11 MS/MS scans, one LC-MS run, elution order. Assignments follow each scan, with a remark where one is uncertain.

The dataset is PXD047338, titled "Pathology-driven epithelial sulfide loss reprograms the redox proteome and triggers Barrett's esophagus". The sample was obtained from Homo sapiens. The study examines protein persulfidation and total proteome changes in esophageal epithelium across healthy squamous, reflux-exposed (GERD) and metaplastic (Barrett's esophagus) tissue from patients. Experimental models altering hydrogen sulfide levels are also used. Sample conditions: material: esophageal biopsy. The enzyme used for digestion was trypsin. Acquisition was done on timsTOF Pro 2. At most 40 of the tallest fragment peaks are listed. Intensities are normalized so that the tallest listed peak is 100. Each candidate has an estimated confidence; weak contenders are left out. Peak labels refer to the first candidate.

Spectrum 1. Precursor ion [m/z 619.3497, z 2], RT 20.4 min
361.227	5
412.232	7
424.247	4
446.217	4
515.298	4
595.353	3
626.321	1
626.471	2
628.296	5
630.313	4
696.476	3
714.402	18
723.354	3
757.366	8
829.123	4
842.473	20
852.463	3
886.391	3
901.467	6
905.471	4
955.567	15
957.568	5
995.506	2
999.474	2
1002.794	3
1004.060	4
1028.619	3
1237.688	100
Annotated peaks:
y5	515.298
y7	714.402
y8	842.473
y9	955.567
b6	595.353
y6-NH3	626.321
Possible sequences:
1) NPALKAQSGPVR (fairly confident)
PTMs: none; Theoretical neutral mass: 1236.6939 Da; Matched intensity: 25%; Residues whose order the peaks leave open: N1-A3, S8-R12

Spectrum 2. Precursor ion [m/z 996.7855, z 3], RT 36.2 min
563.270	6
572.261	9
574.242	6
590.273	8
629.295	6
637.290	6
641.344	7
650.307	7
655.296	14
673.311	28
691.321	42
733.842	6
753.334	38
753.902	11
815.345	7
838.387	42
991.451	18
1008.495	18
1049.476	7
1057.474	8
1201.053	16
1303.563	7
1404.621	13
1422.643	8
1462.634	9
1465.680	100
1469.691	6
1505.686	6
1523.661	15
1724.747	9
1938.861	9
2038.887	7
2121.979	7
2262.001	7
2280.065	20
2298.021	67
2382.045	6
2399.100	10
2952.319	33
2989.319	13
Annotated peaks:
y5	563.270
y6	650.307
y8	838.387
y10	1008.495
y15	1465.680
y23^2	1057.474
y25	2298.021
y26	2399.100
b7	590.273
b8	691.321
b12	1049.476
b17	1422.643
b18	1523.661
y10-NH3	991.451
y25-H2O	2280.065
y26-NH3	2382.045
b7-H2O	572.261
b8-H2O	673.311
b16-H2O	1303.563
b17-H2O	1404.621
b18-H2O	1505.686
Possible sequences:
1) TTSAGTATPSSSGASGTTPSGSEGISTSGETTR (fairly confident)
PTMs: none; Theoretical neutral mass: 2987.3439 Da; Matched intensity: 67%; Residues whose order the peaks leave open: T1-A7, P9-S10, G13-T17, P19-E23, G24-I25, S26-T27, G29-R33

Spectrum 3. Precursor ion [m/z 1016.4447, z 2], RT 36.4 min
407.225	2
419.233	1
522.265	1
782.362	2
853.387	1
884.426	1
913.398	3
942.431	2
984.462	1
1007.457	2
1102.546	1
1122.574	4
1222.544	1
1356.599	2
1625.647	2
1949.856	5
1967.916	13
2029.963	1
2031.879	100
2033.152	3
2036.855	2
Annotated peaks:
y3	407.225
y6	782.362
y12	1356.599
b15	1625.647
Possible sequences:
1) EAEAM(ox)KATEDGTPYDPYK (tentative)

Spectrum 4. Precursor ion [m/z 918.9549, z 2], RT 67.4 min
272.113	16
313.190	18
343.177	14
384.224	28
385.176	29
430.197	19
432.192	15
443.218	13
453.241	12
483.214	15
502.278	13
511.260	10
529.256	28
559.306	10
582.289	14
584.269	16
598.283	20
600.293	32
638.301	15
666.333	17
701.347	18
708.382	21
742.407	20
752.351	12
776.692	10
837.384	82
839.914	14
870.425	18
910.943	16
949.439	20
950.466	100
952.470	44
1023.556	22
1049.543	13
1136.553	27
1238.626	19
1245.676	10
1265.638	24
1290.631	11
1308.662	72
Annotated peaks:
y7	837.384
y8	950.466
y9	1049.543
y10	1136.553
y12	1308.662
y16^2	839.914
b5	430.197
b6	529.256
b7	600.293
b8	701.347
y12-H2O	1290.631
b6-H2O	511.260
b7-H2O	582.289
Possible sequences:
1) SAAEAVATSVLTQM(ox)ASQR (fairly confident)
PTMs: oxidation on M14; Theoretical neutral mass: 1835.9047 Da; Matched intensity: 47%; Residues whose order the peaks leave open: S1-A2, A3-A5, T12-R18

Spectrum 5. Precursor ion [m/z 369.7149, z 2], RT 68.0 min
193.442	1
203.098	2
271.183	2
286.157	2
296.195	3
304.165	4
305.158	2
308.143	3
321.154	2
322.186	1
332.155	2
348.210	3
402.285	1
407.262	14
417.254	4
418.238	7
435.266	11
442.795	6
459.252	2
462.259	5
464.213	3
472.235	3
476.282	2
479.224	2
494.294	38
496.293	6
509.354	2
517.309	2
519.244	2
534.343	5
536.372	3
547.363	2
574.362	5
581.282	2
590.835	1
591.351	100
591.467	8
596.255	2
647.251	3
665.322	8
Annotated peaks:
y6	591.351
b5	464.213
Possible sequences:
1) FGTGTKK (doubtful)

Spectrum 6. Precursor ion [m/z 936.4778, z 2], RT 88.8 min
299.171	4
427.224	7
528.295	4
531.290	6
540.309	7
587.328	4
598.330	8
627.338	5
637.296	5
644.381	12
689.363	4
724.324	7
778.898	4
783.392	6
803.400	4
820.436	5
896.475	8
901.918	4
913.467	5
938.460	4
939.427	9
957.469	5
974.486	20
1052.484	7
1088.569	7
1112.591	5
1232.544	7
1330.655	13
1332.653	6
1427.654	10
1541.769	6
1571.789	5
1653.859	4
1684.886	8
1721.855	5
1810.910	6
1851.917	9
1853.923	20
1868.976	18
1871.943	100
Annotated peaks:
y5	637.296
y6	724.324
y8	939.427
y9	1052.484
y12	1427.654
b7	820.436
b6-NH3	689.363
b7-NH3	803.400
b12-NH3	1332.653
Possible sequences:
1) IAFIFNNLSQSNM(ox)TQK (fairly confident)
PTMs: oxidation on M13; Theoretical neutral mass: 1870.9247 Da; Matched intensity: 15%; Residues whose order the peaks leave open: I1-I4, F5-N7, S9-Q10, N12-K16
Looks chimeric with: ANLQIDQINTDLNLER/2 at m/z 935.49, with b3 299.171, y4 531.290, b5 540.309, b7 783.392, b8 896.475, y8 974.486, y11 1330.655, y13 1571.789, y14 1684.886

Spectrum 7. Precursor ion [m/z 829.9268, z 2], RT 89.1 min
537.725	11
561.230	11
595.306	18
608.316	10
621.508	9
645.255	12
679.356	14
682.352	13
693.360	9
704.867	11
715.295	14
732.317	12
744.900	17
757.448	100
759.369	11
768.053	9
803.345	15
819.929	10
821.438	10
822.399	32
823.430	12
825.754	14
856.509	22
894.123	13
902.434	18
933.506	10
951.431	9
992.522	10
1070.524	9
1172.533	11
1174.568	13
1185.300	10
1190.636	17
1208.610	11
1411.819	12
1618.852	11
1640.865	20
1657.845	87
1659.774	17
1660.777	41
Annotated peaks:
y7	757.448
y8	856.509
b5	561.230
b7	803.345
b8	902.434
precursor-NH3^2	821.438
Possible sequences:
1) AVQM(ox)DELVPLGELTK (tentative)

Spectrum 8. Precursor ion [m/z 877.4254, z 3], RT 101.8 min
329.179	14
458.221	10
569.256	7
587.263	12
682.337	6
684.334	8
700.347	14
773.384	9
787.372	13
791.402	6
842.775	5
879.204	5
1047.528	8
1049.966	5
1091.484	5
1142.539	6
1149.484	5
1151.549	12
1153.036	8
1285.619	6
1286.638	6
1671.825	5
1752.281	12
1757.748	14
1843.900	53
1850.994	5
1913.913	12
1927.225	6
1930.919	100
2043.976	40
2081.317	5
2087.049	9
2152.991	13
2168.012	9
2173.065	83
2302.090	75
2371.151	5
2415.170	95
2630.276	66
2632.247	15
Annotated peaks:
y6	773.384
y10	1285.619
y14	1671.825
y16	1843.900
y17	1930.919
y18	2043.976
y19	2173.065
y20	2302.090
y20^2	1151.549
y21	2415.170
b3	329.179
b4	458.221
b5	587.263
b6	700.347
b7	787.372
y11-NH3^2	684.334
y17-NH3	1913.913
y20-H2O^2	1142.539
b5-H2O	569.256
b6-H2O	682.337
Possible sequences:
1) SQLEEISGDSSLVFHVENFDHLK (fairly confident)
PTMs: none; Theoretical neutral mass: 2629.2660 Da; Matched intensity: 73%; Residues whose order the peaks leave open: S1-Q2, G8-D9, S10-V13, F14-E17, N18-K23

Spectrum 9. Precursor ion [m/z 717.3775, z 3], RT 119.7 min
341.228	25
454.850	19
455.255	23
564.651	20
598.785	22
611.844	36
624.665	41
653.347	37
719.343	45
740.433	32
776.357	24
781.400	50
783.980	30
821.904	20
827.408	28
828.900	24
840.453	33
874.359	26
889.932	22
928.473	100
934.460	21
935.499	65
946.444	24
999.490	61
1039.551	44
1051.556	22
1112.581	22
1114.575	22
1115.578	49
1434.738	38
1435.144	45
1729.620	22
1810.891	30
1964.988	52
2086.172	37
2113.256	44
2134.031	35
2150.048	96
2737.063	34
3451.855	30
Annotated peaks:
y5	653.347
y6	781.400
y7	928.473
y8	999.490
y9	1112.581
b12^2	611.844
Possible sequences:
1) QKLSPDAVAQLAFQM(ox)AFLR (fairly confident)
PTMs: oxidation on M15; Theoretical neutral mass: 2149.1354 Da; Matched intensity: 21%; Residues whose order the peaks leave open: Q1-Q10, M15-R19

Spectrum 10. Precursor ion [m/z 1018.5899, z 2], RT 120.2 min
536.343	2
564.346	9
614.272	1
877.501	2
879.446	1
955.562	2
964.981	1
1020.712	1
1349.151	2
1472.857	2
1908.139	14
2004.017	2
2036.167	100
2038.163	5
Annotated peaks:
y7	877.501
y14	1472.857
y18	1908.139
b6	564.346
precursor	2036.167
Possible sequences:
1) GAPPKIPGGATLVFEVELLK (tentative)

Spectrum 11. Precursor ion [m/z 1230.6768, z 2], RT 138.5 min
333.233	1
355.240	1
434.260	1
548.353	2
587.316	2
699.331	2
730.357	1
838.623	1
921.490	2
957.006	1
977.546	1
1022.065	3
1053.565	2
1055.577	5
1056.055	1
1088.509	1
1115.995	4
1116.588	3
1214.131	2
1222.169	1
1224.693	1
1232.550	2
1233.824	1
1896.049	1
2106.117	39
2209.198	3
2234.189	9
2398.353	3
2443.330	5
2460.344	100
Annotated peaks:
y4	434.260
y19	2106.117
y19^2	1053.565
y20	2234.189
b9	977.546
b20-H2O	2209.198
precursor-NH3^2	1222.169
precursor	2460.344
Possible sequences:
1) LLQPPAPIM(ox)PLDTNWPLLTVSK (tentative)